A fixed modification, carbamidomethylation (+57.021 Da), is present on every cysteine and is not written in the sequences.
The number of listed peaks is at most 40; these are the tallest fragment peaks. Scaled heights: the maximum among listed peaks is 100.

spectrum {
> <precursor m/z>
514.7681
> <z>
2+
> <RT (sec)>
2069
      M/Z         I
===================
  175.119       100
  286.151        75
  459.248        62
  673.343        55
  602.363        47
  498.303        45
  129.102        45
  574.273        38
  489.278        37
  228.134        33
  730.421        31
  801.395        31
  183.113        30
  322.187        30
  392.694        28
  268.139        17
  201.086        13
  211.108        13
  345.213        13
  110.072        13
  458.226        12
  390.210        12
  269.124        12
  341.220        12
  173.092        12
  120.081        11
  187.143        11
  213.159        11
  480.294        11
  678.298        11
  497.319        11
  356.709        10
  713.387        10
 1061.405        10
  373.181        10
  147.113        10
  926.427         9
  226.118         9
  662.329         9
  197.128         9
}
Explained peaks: 175.119 = y1 +R | 322.187 = y2 +F | 459.248 = y3 +H | 574.273 = y4 +D | 673.343 = y5 +V | 801.395 = y6 +Q | 458.226 = y7++ +N | 228.134 = b2 +LN | 392.694 = y6-NH3++ | 211.108 = b2-NH3 | 110.072 = imm. H | 120.081 = imm. F
Proposed peptide: LNQVDHFR
P(correct): 99%
PTMs: none; Precursor mass error: +1.7 ppm; Matched intensity: 44%; Bond coverage: 7 of 7; From protein: Beta-1,4-galactosyltransferase 7 (B4GALT7, Q9UBV7); Location: 131-138; Observed mass: 1027.522 Da

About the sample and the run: Origin (species): Homo sapiens. Fragmentation was carried out by HCD.